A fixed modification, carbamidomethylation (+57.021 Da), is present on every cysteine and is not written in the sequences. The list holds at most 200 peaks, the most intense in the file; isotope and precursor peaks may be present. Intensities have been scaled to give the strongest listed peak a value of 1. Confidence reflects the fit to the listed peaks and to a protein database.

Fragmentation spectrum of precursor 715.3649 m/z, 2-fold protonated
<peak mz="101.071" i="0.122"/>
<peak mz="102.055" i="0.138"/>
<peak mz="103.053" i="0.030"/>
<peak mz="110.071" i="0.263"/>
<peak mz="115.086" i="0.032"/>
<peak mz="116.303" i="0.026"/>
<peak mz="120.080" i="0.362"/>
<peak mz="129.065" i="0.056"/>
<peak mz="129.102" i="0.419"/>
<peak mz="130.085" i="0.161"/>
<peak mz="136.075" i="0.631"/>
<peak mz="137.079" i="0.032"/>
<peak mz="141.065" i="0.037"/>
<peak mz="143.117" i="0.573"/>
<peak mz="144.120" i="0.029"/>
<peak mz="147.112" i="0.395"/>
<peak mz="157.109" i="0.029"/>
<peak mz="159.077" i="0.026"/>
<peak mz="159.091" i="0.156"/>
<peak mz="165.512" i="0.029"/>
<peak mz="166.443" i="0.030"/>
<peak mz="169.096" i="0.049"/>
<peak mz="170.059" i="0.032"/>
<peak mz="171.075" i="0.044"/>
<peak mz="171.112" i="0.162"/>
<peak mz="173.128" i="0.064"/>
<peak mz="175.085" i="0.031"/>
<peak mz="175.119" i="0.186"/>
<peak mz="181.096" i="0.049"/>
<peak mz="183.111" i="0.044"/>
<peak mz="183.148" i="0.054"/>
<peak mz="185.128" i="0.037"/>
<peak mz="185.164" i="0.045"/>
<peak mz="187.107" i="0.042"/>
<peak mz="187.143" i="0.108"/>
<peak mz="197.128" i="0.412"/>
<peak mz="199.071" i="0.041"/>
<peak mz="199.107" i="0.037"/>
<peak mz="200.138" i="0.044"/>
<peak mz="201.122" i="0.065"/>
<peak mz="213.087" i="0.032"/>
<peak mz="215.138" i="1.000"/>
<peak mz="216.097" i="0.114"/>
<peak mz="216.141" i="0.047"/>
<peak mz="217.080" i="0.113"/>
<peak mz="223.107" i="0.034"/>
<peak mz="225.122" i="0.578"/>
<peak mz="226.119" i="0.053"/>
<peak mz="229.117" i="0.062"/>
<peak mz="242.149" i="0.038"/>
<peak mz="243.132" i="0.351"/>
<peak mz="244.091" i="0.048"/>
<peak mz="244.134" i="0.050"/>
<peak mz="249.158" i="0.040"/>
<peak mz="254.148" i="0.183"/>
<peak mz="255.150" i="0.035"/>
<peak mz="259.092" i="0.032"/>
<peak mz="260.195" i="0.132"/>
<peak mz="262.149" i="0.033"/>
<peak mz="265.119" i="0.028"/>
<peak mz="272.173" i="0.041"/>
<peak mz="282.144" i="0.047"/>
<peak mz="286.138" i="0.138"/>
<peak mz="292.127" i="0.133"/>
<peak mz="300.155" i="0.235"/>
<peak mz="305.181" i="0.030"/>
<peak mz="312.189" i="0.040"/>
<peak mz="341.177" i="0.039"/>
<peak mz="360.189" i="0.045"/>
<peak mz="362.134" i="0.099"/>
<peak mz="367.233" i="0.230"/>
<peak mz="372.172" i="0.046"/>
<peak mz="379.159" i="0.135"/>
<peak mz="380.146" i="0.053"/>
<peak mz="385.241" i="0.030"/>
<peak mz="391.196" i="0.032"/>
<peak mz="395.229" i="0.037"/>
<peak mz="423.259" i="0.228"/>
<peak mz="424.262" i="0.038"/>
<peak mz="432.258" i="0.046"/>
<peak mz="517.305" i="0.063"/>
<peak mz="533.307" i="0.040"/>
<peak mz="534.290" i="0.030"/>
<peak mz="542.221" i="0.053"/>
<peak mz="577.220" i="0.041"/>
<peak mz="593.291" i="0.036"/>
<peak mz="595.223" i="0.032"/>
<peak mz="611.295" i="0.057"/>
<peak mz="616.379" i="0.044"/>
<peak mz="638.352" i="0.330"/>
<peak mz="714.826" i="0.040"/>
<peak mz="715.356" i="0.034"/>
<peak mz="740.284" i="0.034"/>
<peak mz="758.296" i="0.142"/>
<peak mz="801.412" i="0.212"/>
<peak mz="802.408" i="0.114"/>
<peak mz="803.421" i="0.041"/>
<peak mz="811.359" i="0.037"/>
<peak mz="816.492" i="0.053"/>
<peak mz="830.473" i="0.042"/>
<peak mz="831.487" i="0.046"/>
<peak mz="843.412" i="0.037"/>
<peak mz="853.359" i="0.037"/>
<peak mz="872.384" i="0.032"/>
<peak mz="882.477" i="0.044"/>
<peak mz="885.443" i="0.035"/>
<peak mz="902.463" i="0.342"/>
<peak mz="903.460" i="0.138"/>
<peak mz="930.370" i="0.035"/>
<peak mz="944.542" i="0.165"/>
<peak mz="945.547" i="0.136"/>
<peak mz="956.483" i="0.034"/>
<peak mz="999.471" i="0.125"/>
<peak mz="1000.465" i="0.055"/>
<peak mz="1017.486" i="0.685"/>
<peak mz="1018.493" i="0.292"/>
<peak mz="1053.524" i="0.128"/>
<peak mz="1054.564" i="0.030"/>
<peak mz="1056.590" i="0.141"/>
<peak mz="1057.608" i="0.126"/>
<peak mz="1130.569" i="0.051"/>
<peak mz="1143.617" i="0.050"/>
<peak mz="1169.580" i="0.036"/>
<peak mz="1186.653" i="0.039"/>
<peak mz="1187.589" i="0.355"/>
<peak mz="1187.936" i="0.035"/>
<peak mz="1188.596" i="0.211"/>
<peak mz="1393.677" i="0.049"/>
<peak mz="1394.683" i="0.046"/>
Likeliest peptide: ELGIDTYSQYIK
Posterior probability: 0.99
Molecular formula: C65H100N14O22
Calculated monoisotopic mass: 1428.7137 Da
Precursor error: +1.1 ppm
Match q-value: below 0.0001
Protein's organism: Mytilus edulis
Observed mass: 1428.715 Da
Residues the ladder does not order: E1-L2, S8-Q9
Labelled peaks: 147.112 is y1, 260.195 is y2, 423.259 is y3, 638.352 is y5, 801.412 is y6, 902.463 is y7, 1017.486 is y8, 1130.569 is y9, 1187.589 is y10, 243.132 is b2, 300.155 is b3, 129.102 is y1-18, 130.085 is y1-17, 533.307 is y4-18, 534.290 is y4-17, 999.471 is y8-18, 1169.580 is y10-18, 225.122 is b2-18, 282.144 is b3-18, 395.229 is b4-18, 102.055 is a1, 215.138 is a2, 143.117 is int. LG-28, 171.112 is int. LG, 199.071 is int. DT-18, 201.122 is int. ID-28, 216.097 is int. SQ, 217.080 is int. DT, 229.117 is int. ID, 265.119 is int. TY, 286.138 is int. GID, 292.127 is int. QY, 362.134 is int. DTY-18, 379.159 is int. YSQ, 380.146 is int. DTY, 542.221 is int. YSQY, 101.071 is imm Q, 136.075 is imm Y, 137.079 is imm Y iso1, 144.120 is int. LG-28 iso1, 216.141 is a2 iso1, 244.134 is b2 iso1, 424.262 is y3 iso1, 802.408 is y6 iso1, 903.460 is y7 iso1, 1018.493 is y8 iso1, 1188.596 is y10 iso1

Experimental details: Sampled organism(s): Mytilus edulis. Sample conditions: material: digestive gland mitochondria; extract: phosphoprotein enrichment; treatment: normoxic control. Peptides were generated by digestion with trypsin. Run on Q Exactive.